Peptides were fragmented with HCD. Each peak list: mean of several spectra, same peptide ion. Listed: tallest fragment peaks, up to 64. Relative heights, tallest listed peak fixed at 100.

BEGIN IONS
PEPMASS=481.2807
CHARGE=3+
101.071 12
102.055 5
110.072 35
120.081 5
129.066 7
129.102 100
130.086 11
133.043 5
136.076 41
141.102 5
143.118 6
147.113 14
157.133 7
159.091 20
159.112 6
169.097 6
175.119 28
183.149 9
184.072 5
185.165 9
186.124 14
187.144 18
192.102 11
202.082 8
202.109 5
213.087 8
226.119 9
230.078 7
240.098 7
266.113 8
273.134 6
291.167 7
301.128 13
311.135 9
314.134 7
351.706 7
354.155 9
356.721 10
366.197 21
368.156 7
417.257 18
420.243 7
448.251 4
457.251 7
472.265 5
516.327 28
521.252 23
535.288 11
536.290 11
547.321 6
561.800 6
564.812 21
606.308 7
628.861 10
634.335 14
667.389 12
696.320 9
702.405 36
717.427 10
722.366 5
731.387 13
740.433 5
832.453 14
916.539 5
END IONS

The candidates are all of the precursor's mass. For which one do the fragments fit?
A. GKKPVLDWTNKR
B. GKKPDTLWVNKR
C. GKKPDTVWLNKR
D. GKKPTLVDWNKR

Option B.

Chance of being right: 0.99
Peak labels:
175.119 y1 +R
417.257 y3 +NK
516.327 y4 +V
702.405 y5 +W
351.706 y5++
916.539 y7 +TL
564.812 y9++ +PD
628.861 y10++ +K
186.124 b2 +GK
740.433 b7
169.097 b2-NH3
561.800 b10-NH3++
314.134 internal PDT
159.091 imm W